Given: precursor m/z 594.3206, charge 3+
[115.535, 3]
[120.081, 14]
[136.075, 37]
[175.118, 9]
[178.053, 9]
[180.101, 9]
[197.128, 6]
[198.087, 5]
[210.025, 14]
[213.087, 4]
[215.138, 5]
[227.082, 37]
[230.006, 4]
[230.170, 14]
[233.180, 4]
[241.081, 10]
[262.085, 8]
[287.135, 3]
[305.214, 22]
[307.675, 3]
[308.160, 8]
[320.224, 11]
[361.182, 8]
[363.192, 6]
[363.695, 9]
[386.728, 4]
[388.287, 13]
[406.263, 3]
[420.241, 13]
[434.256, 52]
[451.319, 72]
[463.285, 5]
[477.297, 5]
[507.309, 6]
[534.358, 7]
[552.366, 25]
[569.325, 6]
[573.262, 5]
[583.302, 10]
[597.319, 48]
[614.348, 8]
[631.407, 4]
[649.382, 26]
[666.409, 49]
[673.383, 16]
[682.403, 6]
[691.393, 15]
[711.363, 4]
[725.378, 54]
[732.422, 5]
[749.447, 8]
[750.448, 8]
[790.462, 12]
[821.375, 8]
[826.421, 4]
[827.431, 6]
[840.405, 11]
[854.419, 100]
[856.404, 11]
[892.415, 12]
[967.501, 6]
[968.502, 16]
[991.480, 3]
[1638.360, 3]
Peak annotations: 175.12 y1+ +R; 361.18 y3+ +GE; 573.26 y5+ +PD; 287.14 y5++; 821.38 y7+ +FT; 892.42 y8+ +A; 991.48 y9+ +V; 406.26 b1+ +[+304.2071]-T; 507.31 b2+ +T; 691.39 b4+ +PS; 790.46 b5+ +V; 673.38 b4-H2O+; 120.08 imm. F; 305.21 tag ion
Potential peptides:
- [+304.2071]-TTPSVVAFTPDGER, probable, 90%
Error: +4.0 ppm
Observed mass: 1779.940 Da
Order not fixed by the main ion series: P3-S4, F8-T9, P10-D11, G12-E13
Apparently also in the isolation window: [+304.2071]-EYQELM[+15.9949]NTK[+304.2071]/3 at m/z 593.99, with 451.32 y1+; 552.37 y2+; 597.32 b2+; 666.41 y3+; 725.38 b3+; 854.42 b4+; 967.50 b5+

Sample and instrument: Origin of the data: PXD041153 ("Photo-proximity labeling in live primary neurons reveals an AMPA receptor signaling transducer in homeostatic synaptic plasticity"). Organism of origin: Rattus norvegicus. Sample details: material: primary neurons. For digestion, trypsin was used. The mass spectrometer used for acquisition was Orbitrap Exploris 480. Where isotope peaks gave a fragment's charge, it was converted to its singly charged m/z.